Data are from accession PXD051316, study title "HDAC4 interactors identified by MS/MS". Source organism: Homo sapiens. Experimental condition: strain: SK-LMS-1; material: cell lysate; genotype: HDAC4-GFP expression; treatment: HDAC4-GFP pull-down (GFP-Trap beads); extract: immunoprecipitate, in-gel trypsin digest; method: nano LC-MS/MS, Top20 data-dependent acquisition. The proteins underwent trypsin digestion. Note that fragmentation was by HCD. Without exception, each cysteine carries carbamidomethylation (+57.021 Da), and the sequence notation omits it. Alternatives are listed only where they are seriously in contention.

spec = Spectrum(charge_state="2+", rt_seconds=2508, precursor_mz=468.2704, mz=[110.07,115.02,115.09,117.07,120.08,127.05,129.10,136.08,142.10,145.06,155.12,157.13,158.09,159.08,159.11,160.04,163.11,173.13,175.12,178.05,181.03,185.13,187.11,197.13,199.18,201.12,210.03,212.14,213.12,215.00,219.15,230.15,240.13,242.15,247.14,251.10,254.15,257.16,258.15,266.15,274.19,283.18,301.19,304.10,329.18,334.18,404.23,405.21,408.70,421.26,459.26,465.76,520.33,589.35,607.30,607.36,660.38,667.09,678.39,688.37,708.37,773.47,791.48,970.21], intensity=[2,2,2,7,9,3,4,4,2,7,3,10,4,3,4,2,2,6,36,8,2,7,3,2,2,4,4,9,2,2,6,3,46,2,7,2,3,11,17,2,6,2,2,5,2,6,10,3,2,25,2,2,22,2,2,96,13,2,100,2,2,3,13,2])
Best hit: GSLASVFVR
Estimated confidence: 0.99
Close rivals: n/a
Modified residues: none
Chemical formula: C42H70N12O12
Intensity explained: 86%
Species: Homo sapiens
Observed mass: 934.526 Da
Cleavage: one end was not made by the enzyme
Ion assignments: 678.39: y6; 607.36: y5; 240.13: b3-H2O; 175.12: y1; 421.26: y3; 520.33: y4; 258.15: b3; 791.48: y7; 660.38: y6-H2O; 257.16: y2-NH3; 157.13: internal LA-CO; 404.23: y3-NH3; 120.08: F immonium; 117.07: a2; 247.14: internal VF; 145.06: b2; 185.13: internal LA; 173.13: internal SL-CO; 219.15: internal VF-CO; 274.19: y2; 334.18: internal SVF; 201.12: internal SL; 159.11: internal SV-CO; 158.09: y1-NH3; 187.11: internal SV; 127.05: b2-H2O; 159.08: internal AS; 405.21: internal ASVF; 773.47: y7-H2O; 230.15: a3; 589.35: y5-H2O; 329.18: b4; 459.26: prec-H2O++; 301.19: a4